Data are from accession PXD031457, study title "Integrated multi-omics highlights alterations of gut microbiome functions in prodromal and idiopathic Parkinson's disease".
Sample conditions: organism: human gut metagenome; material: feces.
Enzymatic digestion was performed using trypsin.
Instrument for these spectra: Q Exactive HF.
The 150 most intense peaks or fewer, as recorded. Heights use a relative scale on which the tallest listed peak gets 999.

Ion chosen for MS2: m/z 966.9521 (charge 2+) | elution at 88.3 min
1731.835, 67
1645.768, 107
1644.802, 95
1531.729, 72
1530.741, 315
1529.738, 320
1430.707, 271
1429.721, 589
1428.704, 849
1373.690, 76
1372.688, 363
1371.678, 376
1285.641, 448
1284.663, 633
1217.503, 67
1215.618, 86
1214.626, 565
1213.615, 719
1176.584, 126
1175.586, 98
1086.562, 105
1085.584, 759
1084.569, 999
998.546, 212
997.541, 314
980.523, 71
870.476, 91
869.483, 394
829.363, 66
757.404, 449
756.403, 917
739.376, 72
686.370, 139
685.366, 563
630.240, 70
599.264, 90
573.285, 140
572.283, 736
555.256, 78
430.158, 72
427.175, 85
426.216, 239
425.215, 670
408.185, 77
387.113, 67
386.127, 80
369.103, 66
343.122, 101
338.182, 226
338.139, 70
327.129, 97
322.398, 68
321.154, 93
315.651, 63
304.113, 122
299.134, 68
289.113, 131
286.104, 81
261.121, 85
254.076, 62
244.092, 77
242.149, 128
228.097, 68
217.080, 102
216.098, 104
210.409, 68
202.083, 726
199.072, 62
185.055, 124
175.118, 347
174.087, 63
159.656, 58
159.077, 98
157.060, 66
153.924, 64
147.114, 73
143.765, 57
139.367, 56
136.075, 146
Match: SNSDTGSAESQIALFSYR (confidence 0.99)
PTMs: none | Chemical formula: C81H125N23O32 | Calculated mass: 1931.8861 Da | Explained intensity: 86% | Bonds covered: 16 of 17
Assigned peaks:
* 136.075 = imm(Y)
* 159.077 = internal TG
* 174.087 = a2
* 175.118 = y1
* 185.055 = b2-NH3
* 199.072 = internal DT-H2O
* 202.083 = b2
* 216.098 = internal SQ
* 217.080 = internal DT
* 242.149 = internal QI
* 261.121 = a3
* 286.104 = internal SDT-H2O
* 289.113 = b3
* 304.113 = internal SDT
* 321.154 = y2-NH3
* 338.182 = y2
* 386.127 = b4-H2O
* 387.113 = b4-NH3
* 408.185 = y3-NH3
* 425.215 = y3
* 426.216 = y3 M+1
* 555.256 = y4-NH3
* 572.283 = y4
* 573.285 = y4 M+1
* 685.366 = y5
* 686.370 = y5 M+1
* 739.376 = y6-NH3
* 756.403 = y6
* 757.404 = y6 M+1
* 869.483 = y7
* 870.476 = y7 M+1
* 980.523 = y8-NH3
* 997.541 = y8
* 998.546 = y8 M+1
* 1084.569 = y9
* 1085.584 = y9 M+1
* 1213.615 = y10
* 1214.626 = y10 M+1
* 1215.618 = y10 M+2
* 1284.663 = y11
* 1371.678 = y12
* 1372.688 = y12 M+1
* 1373.690 = y12 M+2
* 1428.704 = y13
* 1429.721 = y13 M+1
* 1430.707 = y13 M+2
* 1529.738 = y14
* 1530.741 = y14 M+1
* 1531.729 = y14 M+2
* 1644.802 = y15
* 1731.835 = y16